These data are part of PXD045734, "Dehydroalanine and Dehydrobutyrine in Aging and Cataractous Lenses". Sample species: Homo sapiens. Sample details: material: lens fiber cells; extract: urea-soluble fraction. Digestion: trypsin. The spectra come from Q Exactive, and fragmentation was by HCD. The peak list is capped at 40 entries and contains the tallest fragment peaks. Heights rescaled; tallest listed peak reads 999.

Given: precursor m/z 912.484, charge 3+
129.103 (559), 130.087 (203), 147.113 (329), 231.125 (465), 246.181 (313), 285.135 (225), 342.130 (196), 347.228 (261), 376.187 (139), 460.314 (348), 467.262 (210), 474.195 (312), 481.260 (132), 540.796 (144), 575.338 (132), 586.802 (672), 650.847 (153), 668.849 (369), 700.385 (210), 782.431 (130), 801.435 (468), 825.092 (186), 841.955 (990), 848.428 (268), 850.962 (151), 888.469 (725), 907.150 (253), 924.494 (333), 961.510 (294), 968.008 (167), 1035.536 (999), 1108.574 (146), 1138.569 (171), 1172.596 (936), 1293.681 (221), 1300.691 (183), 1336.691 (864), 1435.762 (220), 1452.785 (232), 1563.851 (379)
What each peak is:
147.11: y1
246.18: y2
347.23: y3
460.31: y4
575.34: y5
801.44: y7
888.47: y8
1035.54: y9
1172.60: y10
586.80: y10++
1300.69: y11
650.85: y11++
700.39: y12++
474.20: b4
848.43: b7
961.51: b8
481.26: b8++
1108.57: b9
1336.69: b11
668.85: b11++
1435.76: b12
1563.85: b13
782.43: b13++
850.96: b14++
924.49: b15++
968.01: b16++
1138.57: b19++
129.10: y1-H2O
130.09: y1-NH3
841.96: b14-H2O++
285.14: internal-HF
342.13: internal-PED
376.19: internal-FLD
Proposed peptide: SDRDKFVIFLDVKHFSPEDLTVK, 99%
Matched intensity: 88%
Taxon: Homo sapiens
Observed mass: 2734.430 Da